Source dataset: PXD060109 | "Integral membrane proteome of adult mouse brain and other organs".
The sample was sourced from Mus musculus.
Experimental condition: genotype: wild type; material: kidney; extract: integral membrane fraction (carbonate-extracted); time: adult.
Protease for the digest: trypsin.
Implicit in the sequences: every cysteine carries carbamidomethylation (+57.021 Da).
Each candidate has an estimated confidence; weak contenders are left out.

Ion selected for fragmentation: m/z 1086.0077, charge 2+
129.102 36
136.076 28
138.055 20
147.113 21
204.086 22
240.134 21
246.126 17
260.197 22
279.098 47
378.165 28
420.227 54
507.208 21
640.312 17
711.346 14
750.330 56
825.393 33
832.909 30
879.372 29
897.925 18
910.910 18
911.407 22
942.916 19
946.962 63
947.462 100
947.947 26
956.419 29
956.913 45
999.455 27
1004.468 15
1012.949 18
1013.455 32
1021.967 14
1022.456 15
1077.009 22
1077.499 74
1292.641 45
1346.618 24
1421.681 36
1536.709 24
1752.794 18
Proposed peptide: YDVEKDEPVRDANGYCIK
Probability correct: 99%
Modified residues: only the fixed ones | Molecular formula: C93H143N25O33S | Precursor mass error: +0.4 ppm | Explained intensity: 79% | Taxon: Mus musculus | Observed mass: 2170.001 Da
Annotation:
mz,ion
147.113,y1+
260.197,y2+
420.227,y3+
640.312,y5+
825.393,y7+
1292.641,y11+
1421.681,y12+
711.346,y12++
1536.709,y13+
832.909,y14++
946.962,y16++
1004.468,y17++
279.098,b2+
378.165,b3+
507.208,b4+
750.330,b6+
879.372,b7+
1346.618,b11+
956.419,b16++
1012.949,b17++
129.102,y1-H2O+
1077.009,parent-H2O++
1077.499,parent-NH3++
136.076,immonium Y
947.462,y16++ isotope
956.913,b16++ isotope
1013.455,b17++ isotope